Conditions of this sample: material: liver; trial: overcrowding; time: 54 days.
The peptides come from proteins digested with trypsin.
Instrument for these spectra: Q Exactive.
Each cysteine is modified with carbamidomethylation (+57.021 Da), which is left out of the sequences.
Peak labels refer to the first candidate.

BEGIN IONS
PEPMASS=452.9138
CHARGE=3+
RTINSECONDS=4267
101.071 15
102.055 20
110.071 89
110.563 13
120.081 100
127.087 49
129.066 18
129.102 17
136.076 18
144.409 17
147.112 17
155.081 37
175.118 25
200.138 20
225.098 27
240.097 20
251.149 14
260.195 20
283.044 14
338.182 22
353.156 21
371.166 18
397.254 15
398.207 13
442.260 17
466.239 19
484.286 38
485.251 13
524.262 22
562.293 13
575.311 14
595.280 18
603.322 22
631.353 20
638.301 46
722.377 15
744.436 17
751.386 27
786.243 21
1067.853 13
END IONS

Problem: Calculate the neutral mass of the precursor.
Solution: Using (m/z − 1.00728) × 3, the mass is 1355.720 Da.

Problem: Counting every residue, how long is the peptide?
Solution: Peptide length = 11 residues.

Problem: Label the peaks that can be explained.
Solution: 147.11 -> y1; 260.20 -> y2; 397.25 -> y3; 484.29 -> y4; 631.35 -> y5; 744.44 -> y6; 371.17 -> b3; 129.10 -> y1-H2O; 240.10 -> b2-NH3; 353.16 -> b3-H2O; 466.24 -> b4-H2O; 595.28 -> b5-H2O; 101.07 -> a1; 225.10 -> internal SH; 251.15 -> internal HL; 338.18 -> internal SHL; 485.25 -> internal LFSH; 102.06 -> imm(E); 110.07 -> imm(H); 120.08 -> imm(F)

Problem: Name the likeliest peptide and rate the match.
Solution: QQNLELFSHLK
Conf.: 0.99

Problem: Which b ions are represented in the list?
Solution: b3.

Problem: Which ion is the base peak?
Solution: For m/z 120.081, the assignment is imm(F): the immonium ion of phenylalanine.